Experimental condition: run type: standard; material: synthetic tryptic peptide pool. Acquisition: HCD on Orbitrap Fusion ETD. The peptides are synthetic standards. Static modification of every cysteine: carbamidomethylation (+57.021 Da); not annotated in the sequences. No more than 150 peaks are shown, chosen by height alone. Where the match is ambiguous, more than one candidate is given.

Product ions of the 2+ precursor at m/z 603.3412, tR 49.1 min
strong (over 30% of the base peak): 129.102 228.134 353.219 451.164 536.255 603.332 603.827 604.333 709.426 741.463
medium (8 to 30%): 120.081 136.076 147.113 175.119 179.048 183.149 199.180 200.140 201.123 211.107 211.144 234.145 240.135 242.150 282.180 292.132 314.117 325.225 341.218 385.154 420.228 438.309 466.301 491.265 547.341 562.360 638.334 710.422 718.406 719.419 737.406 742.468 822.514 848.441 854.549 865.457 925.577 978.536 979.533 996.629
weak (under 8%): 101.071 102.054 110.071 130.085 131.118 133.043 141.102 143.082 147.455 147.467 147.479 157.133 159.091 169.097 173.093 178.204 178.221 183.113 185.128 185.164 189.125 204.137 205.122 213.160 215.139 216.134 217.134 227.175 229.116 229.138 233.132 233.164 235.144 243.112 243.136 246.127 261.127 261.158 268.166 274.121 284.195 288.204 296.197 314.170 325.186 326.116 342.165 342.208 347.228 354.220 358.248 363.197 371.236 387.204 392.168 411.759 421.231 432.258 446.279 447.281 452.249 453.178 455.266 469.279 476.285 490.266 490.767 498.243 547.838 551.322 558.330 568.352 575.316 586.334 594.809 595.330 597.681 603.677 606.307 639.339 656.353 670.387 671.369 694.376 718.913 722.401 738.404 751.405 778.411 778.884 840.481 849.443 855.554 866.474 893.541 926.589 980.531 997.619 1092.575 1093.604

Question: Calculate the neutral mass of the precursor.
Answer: By the relation M = (m/z − 1.00728) × 2, M is 1204.668 Da.

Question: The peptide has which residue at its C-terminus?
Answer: L/I = leucine or isoleucine.

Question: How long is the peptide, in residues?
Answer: The peptide is 10 residues long.

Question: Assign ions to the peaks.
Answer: {"292.132": "y2", "420.228": "y3", "491.265": "y4", "638.334": "y5", "737.406": "y6", "865.457": "y7", "978.536": "y8", "1092.575": "y9", "228.134": "b2", "341.218": "b3", "469.279": "b4", "568.352": "b5", "274.121": "y2-H2O", "848.441": "y7-NH3", "211.107": "b2-NH3", "452.249": "b4-NH3", "551.322": "b5-NH3", "200.140": "a2", "603.332": "parent++", "446.279": "int. VFAK", "455.266": "int. NLQV", "101.071": "Q immonium", "120.081": "F immonium", "133.043": "C(cam) immonium", "229.138": "b2 isotope", "421.231": "y3 isotope", "603.827": "parent++ isotope", "604.333": "parent++ 2nd isotope", "639.339": "y5 isotope", "738.404": "y6 isotope", "849.443": "y7-NH3 isotope", "866.474": "y7 isotope", "979.533": "y8 isotope", "980.531": "y8 2nd isotope"}

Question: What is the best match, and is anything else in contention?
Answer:
* LNLQVFAKCL [99%]

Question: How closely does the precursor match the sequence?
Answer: The computed m/z is 603.3392; the error is therefore +3.3 ppm.

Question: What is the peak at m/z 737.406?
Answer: The peak at m/z 737.406 is y6: the last 6 residues (VFAKCL), charge 1+.